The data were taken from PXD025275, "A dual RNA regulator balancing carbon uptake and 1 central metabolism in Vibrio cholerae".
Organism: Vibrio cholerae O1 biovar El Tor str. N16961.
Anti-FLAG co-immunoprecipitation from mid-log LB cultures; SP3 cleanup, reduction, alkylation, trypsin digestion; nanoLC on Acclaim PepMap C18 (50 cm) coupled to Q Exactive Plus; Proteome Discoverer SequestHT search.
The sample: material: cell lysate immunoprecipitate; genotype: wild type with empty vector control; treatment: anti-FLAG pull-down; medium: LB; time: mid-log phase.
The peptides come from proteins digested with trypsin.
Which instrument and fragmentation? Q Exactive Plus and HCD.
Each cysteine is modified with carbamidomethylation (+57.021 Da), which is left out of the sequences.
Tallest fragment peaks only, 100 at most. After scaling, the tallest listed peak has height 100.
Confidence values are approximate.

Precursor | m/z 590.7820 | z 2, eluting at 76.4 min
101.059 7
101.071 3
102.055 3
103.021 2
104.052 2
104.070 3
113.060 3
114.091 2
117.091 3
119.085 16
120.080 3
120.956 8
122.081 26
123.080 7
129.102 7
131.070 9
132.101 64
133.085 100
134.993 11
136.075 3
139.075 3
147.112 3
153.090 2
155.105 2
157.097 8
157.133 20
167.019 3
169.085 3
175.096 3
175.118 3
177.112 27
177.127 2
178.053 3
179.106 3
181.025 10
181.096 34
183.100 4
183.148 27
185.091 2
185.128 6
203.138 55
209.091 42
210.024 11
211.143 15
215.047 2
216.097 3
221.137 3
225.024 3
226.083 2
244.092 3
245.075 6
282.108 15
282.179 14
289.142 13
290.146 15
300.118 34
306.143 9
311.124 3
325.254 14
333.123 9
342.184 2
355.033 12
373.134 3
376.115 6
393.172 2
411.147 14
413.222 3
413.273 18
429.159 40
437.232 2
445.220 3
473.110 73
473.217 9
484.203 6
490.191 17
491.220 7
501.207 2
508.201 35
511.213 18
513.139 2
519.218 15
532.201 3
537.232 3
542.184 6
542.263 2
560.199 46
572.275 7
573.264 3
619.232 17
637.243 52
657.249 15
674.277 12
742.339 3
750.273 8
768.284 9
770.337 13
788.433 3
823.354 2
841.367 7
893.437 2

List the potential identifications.
[Gln->pyro-Glu]-QPPSDEMPIAI
P(correct): 0.99

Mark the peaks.
imm(Q) at 101.071 | imm(E) at 102.055 | imm(M) at 104.052 | y1-H2O at 114.091 | y1 at 132.101 | a2 at 181.096 | y2-H2O at 185.128 | y2 at 203.138 | b2 at 209.091 | internal PSD-H2O at 282.108 | internal PIA at 282.179 | internal PSD at 300.118 | b3 at 306.143 | internal MPI at 342.184 | internal DEM at 376.115 | b4 at 393.172 | internal MPIA at 413.222 | y4 at 413.273 | internal PSDE at 429.159 | b5-H2O at 490.191 | b5 at 508.201 | internal PSDEM at 560.199 | b6-H2O at 619.232 | b6 at 637.243 | internal PPSDEM at 657.249 | b7-H2O at 750.273 | b7 at 768.284

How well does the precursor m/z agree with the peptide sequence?
By calculation the m/z is 590.7814, which means an error of +1.1 ppm.

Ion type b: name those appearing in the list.
b2, b3, b4, b5, b6 and b7.